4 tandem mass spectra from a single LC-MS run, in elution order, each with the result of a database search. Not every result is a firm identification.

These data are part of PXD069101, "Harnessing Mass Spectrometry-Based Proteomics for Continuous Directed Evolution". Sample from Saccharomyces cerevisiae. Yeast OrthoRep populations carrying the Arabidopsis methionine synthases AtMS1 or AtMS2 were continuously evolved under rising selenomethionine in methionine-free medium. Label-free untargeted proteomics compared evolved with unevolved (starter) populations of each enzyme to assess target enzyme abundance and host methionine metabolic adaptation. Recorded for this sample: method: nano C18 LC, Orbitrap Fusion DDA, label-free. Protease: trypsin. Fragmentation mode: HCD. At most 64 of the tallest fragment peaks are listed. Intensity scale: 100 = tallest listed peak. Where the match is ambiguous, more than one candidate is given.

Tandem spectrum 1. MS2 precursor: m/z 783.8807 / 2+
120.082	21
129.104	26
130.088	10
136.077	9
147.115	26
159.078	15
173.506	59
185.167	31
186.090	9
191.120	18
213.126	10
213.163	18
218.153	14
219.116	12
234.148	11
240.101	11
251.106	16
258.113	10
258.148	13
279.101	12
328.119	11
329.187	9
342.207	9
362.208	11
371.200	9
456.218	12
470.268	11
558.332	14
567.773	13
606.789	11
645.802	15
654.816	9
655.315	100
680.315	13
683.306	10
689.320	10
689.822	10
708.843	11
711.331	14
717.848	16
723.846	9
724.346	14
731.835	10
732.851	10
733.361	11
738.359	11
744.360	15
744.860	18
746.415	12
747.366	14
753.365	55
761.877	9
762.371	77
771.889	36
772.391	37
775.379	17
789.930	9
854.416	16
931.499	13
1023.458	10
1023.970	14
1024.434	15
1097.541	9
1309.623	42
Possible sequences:
* TGVPDDKWEQTYK [99%]
Fragment annotation:
mz,ion
655.315,y10(2+)
1309.623,y10
129.104,y1-18
147.115,y1
775.379,precursor-17(2+)
854.416,y6
159.078,b2
258.148,b3
456.218,internal PDDK
606.789,y9(2+)
733.361,y12(2+)
328.119,internal PDD
130.088,y1-17
1097.541,y8
136.077,imm Y

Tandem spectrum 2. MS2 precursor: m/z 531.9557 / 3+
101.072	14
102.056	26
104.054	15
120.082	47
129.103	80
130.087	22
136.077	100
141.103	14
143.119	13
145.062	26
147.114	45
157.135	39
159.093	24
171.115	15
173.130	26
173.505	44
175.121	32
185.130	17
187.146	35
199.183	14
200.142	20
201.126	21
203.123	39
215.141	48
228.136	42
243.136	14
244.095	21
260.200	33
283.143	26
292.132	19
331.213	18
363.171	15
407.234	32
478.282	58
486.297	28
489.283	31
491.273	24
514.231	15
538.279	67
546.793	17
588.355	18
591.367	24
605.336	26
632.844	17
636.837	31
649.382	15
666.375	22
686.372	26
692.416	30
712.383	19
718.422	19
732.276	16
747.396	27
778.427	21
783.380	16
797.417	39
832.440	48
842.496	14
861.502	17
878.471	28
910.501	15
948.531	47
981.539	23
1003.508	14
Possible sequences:
* KTFIDLESSSPELK [90%]
Fragment annotation:
mz,ion
129.103,y1-18
120.082,imm F
147.114,y1
260.200,y2
486.297,y4
747.396,y7
102.056,imm E
605.336,b5
130.087,y1-17
718.422,b6

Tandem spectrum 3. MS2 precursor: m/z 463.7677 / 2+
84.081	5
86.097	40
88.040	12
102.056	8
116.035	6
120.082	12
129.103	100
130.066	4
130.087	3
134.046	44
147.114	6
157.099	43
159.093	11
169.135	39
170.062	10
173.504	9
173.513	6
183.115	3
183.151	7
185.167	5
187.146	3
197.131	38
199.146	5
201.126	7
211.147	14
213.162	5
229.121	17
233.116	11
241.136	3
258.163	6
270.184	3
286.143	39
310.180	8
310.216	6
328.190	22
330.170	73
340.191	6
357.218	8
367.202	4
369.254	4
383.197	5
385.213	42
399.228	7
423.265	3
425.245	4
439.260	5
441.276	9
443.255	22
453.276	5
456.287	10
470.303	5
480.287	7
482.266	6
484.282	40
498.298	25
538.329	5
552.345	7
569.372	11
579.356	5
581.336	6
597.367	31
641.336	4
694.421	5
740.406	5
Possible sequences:
* GVEVVLPVD [99%]
Fragment annotation:
mz,ion
129.103,a2
330.170,y3
134.046,y1
157.099,b2
385.213,b4
86.097,imm L/I
484.282,b5
169.135,internal PV-28
286.143,b3
197.131,internal PV
597.367,b6
328.190,internal VEV
443.255,y4
229.121,internal VE
211.147,internal LP
88.040,imm D
233.116,y2
569.372,a6
456.287,a5
441.276,internal EVVL
102.056,imm E
310.180,internal VEV-18
357.218,a4
201.126,internal VE-28
183.151,internal LP-28
116.035,y1-18
310.216,internal VLP
185.167,internal VL-28
199.146,internal VV
694.421,b7
579.356,b6-18
213.162,internal VL
425.245,y4-18
367.202,b4-18

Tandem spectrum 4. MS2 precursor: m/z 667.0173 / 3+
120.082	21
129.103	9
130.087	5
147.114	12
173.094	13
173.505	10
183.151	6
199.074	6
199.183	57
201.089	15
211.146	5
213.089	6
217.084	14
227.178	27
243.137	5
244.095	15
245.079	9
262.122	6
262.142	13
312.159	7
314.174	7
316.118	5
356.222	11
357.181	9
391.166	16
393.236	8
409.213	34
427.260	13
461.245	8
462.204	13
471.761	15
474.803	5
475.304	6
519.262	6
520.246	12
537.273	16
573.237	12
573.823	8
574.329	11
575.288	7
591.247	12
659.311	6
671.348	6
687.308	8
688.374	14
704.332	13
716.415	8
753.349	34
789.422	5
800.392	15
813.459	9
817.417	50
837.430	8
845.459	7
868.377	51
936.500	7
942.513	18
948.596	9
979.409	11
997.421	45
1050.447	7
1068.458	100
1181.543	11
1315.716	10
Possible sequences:
* DEPDVKPYLPEEILWR [80%]
* other [20%]
Fragment annotation:
mz,ion
942.513,y7
471.761,y7(2+)
217.084,a2
1315.716,y10
245.079,b2
716.415,y5
845.459,y6